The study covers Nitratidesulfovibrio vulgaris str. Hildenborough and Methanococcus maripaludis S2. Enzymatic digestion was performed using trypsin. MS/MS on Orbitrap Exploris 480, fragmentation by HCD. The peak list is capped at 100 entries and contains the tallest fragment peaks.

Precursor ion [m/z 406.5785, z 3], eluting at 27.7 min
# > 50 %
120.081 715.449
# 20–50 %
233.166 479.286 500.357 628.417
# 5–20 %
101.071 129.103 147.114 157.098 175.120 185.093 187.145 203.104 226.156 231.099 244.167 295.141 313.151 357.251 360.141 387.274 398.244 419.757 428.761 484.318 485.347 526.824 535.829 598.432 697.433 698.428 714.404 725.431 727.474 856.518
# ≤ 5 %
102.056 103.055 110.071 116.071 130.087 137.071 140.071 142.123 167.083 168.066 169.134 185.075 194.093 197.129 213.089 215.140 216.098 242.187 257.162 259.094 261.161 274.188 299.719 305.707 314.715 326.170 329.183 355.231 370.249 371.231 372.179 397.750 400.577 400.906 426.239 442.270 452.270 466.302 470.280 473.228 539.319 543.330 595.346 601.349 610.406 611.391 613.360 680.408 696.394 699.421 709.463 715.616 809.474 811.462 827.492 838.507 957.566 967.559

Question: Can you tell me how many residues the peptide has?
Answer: 10 residues in total.

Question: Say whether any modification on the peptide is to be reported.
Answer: No modifications to list.

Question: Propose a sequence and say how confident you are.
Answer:
- FLTEELKLPK (99%)

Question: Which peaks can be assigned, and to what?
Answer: Imm-E at 102.06, Imm-F at 120.08, y1-H2O at 129.10, y1-NH3 at 130.09, y1 at 147.11, internal-LT-CO at 187.15, internal-LT-H2O at 197.13, internal-TE-CO at 203.10, internal-TE-H2O at 213.09, internal-LT at 215.14, y2-H2O at 226.16, internal-TE at 231.10, a2 at 233.17, internal-LK at 242.19, y2 at 244.17, internal-EE at 259.09, b2 at 261.16, y5^2+ at 299.72, y6-H2O^2+ at 355.23, y3 at 357.25, internal-TEE at 360.14, internal-ELK at 371.23, internal-EEL at 372.18, p-H2O^3+ at 400.58, p-NH3^3+ at 400.91, y7-H2O^2+ at 419.76, y7^2+ at 428.76, y8-H2O^2+ at 470.28, internal-LTEE at 473.23, y8^2+ at 479.29, internal-ELKL at 484.32, y4 at 485.35, y9-H2O^2+ at 526.82, y9^2+ at 535.83, y5 at 598.43, y6-H2O at 709.46, y6 at 727.47, y7-H2O at 838.51, y7 at 856.52, y8 at 957.57

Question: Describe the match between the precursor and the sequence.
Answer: The error is +5.7 ppm relative to the theoretical m/z of 406.5762.

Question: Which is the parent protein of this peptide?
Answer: Alanine--tRNA ligase (alaS, P61700, Nitratidesulfovibrio vulgaris), residues 113 to 122.

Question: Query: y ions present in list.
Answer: y1, y2, y3, y4, y5, y6, y7, y8 and y9.